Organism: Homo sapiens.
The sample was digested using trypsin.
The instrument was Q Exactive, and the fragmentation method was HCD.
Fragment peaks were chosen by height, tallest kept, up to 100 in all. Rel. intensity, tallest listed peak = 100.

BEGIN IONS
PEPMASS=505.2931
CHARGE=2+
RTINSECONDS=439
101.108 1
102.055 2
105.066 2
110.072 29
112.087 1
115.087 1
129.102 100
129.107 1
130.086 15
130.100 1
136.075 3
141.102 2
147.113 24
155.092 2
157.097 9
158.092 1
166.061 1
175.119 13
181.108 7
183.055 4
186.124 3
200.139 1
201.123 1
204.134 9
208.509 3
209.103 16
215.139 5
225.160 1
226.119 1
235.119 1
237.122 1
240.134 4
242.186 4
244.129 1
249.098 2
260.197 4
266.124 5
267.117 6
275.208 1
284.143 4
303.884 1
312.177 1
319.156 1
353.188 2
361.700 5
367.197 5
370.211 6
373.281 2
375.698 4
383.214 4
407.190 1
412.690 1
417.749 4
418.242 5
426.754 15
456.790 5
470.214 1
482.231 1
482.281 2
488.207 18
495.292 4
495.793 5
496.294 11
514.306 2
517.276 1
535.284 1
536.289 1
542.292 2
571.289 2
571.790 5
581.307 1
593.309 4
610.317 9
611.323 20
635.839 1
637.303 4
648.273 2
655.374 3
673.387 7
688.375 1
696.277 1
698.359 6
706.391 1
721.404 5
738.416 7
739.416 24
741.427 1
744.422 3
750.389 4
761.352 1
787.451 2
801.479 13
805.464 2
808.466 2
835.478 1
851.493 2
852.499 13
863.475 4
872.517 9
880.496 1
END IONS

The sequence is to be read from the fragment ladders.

At charge 2+, a precursor m/z of 505.2931 gives a neutral mass of 1008.572 Da.

y ladder as read from the C-terminus, with water plus a proton (19.018) as the base:
y1 147.113: +128.095 = K
y2 260.197: +113.084 = L/I
y3 373.281: +113.084 = L/I
y ion 673.387: +300.106 = a mass that would fit H + Y, or N + W
y ion 801.479: +128.092 = K
y ion 872.517: +71.038 = A
Remainder from the last y ion to MH+: 137.06 = H

b series | from N-terminus | start H+ (1.007):
b2 209.103: +208.096 = a mass that would fit A + H
b ion 637.303: +428.200 = an open gap
b ion 750.389: +113.086 = L/I
b ion 863.475: +113.086 = L/I
The last b ion falls 128.09 short of MH+ minus water, which corresponds to K

That gives HAK<300.106>LLK; these steps do not settle the rest. Leu and Ile weigh the same, so both are written L.

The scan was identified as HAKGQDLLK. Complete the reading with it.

Gap 300.106 -> GQD (300.107)
Whole peptide: calculated 1008.572 Da, measured 1008.572.

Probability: 99%
What each peak is: 101.108: imm K; 110.072: imm H; 129.102: y1-H2O; 130.086: y1-NH3; 147.113: y1; 181.108: a2; 209.103: b2; 242.186: y2-H2O; 260.197: y2; 319.156: b6(2+); 373.281: y3; 375.698: b7(2+); 637.303: b6; 655.374: y6-H2O; 673.387: y6; 750.389: b7; 801.479: y7; 835.478: a8; 863.475: b8; 872.517: y8